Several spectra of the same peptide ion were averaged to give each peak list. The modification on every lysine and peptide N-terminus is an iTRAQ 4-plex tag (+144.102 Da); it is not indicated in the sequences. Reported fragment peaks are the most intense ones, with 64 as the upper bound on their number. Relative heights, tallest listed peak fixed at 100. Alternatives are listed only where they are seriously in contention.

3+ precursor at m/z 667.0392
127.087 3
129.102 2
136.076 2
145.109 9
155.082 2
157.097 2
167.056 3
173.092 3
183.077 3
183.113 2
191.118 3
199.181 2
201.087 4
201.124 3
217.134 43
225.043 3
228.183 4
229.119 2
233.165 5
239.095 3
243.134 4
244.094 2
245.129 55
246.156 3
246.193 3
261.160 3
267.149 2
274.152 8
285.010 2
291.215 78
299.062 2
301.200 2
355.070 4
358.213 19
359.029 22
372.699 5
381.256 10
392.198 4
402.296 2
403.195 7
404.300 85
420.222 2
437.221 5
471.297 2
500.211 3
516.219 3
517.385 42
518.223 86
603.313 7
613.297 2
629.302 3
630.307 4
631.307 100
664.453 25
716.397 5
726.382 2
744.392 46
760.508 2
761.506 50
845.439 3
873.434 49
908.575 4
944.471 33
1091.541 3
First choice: EEDLIEAFFPFILK (almost certain, 99%)
Theoretical neutral mass: 1998.0958 Da; Intensity explained: 89%
Fragment ions: intact tag = 145.109; internal EA-CO = 173.092; internal EA-H2O = 183.077; internal EA = 201.087; internal DL-CO = 201.124; internal FP-CO = 217.134; internal DL = 229.119; internal FI-CO = 233.165; internal IE = 243.134; internal FP = 245.129; a1 = 246.156; internal FI = 261.160; b1 = 274.152; y1 = 291.215; internal PFI = 358.213; y5^2+ = 381.256; internal FFP = 392.198; b2 = 403.195; y2 = 404.300; internal PFIL = 471.297; b3-H2O = 500.211; y3 = 517.385; b3 = 518.223; a4 = 603.313; b4-H2O = 613.297; b4 = 631.307; y4 = 664.453; a5 = 716.397; b5-H2O = 726.382; b5 = 744.392; y5 = 761.506; a6 = 845.439; b6 = 873.434; y6 = 908.575; b7 = 944.471; b8 = 1091.541

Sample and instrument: Species of origin: Plasmodium falciparum. Fragmentation technique: HCD.